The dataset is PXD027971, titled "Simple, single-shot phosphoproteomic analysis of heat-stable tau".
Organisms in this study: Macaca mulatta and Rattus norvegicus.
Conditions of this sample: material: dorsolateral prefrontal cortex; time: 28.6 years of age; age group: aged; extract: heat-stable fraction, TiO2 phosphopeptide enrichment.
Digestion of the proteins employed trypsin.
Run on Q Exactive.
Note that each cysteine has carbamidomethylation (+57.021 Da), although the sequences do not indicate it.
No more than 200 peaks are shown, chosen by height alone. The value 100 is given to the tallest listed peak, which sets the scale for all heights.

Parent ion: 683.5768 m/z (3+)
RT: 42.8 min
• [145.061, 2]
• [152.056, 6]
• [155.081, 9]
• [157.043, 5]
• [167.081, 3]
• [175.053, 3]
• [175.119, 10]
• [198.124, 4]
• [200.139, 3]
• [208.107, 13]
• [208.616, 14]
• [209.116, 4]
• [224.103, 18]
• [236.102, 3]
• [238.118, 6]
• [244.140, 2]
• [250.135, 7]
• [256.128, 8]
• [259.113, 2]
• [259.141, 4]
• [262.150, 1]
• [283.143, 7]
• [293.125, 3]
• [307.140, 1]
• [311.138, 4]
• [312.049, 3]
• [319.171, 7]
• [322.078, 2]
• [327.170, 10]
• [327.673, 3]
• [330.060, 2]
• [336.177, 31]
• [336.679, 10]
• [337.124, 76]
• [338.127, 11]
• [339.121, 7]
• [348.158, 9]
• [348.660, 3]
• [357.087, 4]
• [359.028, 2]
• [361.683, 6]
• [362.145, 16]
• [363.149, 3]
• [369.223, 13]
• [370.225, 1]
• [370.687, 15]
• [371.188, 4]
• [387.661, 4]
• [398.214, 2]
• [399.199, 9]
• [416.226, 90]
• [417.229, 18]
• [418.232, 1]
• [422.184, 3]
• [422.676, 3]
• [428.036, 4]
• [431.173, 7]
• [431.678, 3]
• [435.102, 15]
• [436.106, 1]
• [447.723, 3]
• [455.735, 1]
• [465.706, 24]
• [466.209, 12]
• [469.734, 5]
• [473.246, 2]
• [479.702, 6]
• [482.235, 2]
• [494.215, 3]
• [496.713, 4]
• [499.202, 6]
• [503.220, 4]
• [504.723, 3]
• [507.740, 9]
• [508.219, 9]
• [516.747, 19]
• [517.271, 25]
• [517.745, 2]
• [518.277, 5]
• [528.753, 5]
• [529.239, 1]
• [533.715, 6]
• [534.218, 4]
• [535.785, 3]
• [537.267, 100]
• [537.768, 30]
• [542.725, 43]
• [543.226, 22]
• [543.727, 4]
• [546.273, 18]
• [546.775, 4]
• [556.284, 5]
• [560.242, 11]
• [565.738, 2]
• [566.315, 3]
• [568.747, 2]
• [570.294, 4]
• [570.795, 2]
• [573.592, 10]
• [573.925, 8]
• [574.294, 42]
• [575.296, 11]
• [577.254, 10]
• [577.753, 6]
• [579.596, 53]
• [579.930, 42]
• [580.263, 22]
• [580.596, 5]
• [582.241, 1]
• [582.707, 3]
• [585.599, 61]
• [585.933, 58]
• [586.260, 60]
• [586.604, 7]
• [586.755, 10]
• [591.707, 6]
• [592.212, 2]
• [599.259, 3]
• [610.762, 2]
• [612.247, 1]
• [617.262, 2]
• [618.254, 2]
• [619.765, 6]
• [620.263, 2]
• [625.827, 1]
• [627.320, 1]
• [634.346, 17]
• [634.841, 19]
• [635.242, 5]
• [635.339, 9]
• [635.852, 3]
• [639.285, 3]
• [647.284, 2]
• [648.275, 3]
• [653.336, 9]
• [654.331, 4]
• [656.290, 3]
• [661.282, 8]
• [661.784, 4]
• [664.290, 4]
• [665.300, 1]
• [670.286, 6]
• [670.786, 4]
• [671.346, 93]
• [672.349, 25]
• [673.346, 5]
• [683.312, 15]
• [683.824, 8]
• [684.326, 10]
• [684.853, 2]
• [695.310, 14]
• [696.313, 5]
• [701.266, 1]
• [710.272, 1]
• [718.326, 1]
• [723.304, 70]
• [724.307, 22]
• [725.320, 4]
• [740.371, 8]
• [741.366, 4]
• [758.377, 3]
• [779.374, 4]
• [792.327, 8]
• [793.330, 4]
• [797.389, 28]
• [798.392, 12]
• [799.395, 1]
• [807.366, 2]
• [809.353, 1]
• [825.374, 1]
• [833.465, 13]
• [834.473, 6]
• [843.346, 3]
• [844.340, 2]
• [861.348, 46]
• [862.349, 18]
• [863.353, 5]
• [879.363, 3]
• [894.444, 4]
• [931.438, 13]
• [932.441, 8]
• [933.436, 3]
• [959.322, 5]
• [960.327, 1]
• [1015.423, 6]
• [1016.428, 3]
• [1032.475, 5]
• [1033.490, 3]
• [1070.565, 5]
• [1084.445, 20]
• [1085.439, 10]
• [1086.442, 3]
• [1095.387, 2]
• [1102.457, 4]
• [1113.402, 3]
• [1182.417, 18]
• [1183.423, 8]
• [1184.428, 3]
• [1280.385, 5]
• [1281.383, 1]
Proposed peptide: SGDRSGYS(ph)S(ph)PGS(ph)PGTPGSR
ID confidence: 99%
Modifications: phosphorylation on S8, phosphorylation on S9 and phosphorylation on S12
Molecular formula: C72H116N25O39P3
Calculated mass: 2047.7075 Da
Precursor mass error: +0.5 ppm
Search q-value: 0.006
Protein match: Microtubule-associated protein tau (MAPT, P57786)
Species: Macaca mulatta
Neutral mass: 2047.709 Da
Interpreted peaks:
145.061  b2
175.119  y1
208.616  y4++
209.116  y4++ isotope
238.118  internal PGT-H2O
244.140  y2-H2O
250.135  y5-H2O++
256.128  internal PGT
259.141  y5++
262.150  y2
319.171  y3
322.078  internal S(ph)PG
327.170  y7-H2O++
327.673  y7-H2O++ isotope
336.177  y7++
336.679  y7++ isotope
370.687  y8-H3PO4++
371.188  y8-H3PO4++ isotope
398.214  y4-H2O
399.199  y4-NH3
416.226  y4
417.229  y4 isotope
418.232  y4 2nd isotope
447.723  y10-H3PO4++
496.713  y10++
503.220  b5
517.271  y5
518.277  y5 isotope
556.284  y6-H2O
560.242  b6
574.294  y6
575.296  y6 isotope
653.336  y7-H2O
671.346  y7
672.349  y7 isotope
695.310  a7
696.313  a7 isotope
723.304  b7
724.307  b7 isotope
740.371  y8-H3PO4
792.327  b8-H3PO4
793.330  b8-H3PO4 isotope
797.389  y9-H3PO4
798.392  y9-H3PO4 isotope
799.395  y9-H3PO4 2nd isotope
894.444  y10-H3PO4
959.322  b9-H3PO4
960.327  b9-H3PO4 isotope
1113.402  b11-H3PO4
1280.385  b12-H3PO4
1281.383  b12-H3PO4 isotope